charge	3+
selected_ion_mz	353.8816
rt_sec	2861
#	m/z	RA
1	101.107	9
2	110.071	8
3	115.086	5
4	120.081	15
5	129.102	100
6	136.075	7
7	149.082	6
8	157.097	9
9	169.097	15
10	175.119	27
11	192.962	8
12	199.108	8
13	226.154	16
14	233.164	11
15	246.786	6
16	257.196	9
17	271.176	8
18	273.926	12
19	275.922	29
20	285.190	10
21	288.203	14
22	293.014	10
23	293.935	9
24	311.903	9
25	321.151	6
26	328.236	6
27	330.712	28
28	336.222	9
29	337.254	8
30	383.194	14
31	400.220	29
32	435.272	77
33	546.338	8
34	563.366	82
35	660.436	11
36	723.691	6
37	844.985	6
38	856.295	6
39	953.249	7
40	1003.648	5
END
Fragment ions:
m/z 175.119: y1 +R
m/z 288.203: y2 +L
m/z 435.272: y3 +F
m/z 563.366: y4 +K
m/z 330.712: y5^2+ +P
m/z 285.190: b3 +KGV
m/z 400.220: b4 +D
m/z 271.176: y2-NH3
m/z 546.338: y4-NH3
m/z 169.097: b2-NH3
m/z 383.194: b4-NH3
m/z 101.107: a1
m/z 257.196: a3
m/z 129.102: internal GV-CO
m/z 157.097: internal GV
m/z 226.154: internal PK
m/z 120.081: F immonium
ID: KGVDPKFLR
Confidence: high, 99%
Modified residues: none; Formula: C49H82N14O12; Mass error: -0.7 ppm; Bonds covered: 6 of 8; From protein: Large ribosomal subunit protein eL29 (RPL29, P47914); Position in protein: 33-41; Species: Homo sapiens; Precursor neutral mass: 1058.623 Da

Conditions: Derived from Homo sapiens. Sample conditions: material: peripheral blood mononuclear cells; clinical group: acute myeloid leukemia; extract: HLA-bound peptides (immunoprecipitation). Protease: none. Method used for fragmentation: HCD.